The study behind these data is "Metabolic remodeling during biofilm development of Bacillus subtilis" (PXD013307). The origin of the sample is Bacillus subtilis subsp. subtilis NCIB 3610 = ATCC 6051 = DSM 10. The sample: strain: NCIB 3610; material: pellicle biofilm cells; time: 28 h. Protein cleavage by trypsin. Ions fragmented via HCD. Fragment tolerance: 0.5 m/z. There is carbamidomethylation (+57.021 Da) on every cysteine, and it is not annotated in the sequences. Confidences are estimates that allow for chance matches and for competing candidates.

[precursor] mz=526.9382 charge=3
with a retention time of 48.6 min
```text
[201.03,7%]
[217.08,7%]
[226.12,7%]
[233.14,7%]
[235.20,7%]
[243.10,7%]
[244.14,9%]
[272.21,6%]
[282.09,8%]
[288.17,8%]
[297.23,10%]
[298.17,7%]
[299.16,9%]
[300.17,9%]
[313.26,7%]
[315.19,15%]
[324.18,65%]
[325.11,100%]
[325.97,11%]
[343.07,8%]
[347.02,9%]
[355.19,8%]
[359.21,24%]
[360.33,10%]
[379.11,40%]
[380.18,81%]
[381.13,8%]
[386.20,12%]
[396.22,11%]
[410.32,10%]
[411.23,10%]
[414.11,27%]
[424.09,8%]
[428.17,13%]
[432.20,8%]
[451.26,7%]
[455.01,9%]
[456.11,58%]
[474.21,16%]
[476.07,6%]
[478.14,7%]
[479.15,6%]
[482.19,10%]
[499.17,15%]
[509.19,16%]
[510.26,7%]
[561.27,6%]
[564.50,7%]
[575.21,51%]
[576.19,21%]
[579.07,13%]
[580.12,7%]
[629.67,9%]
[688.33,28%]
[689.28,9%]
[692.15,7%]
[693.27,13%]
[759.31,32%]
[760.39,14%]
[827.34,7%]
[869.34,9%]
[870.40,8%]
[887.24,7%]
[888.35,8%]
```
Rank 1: AQMTM[+15.9949]IQAITDALR 0.80; alternatively AQM[+15.9949]TMIQAITDALR 0.15
Protein: Pyruvate dehydrogenase E1 component subunit beta (pdhB, P21882)
Position in protein: 2-15
Organism: Bacillus subtilis
Fragment assignments (top candidate):
288.17: y2
359.21: y3
474.21: y4
575.21: y5
688.33: y6
759.31: y7
380.18: y7^2
432.20: b4
579.07: b5
692.15: b6
414.11: b4-H2O
576.19: y5 13C
689.28: y6 13C
760.39: y7 13C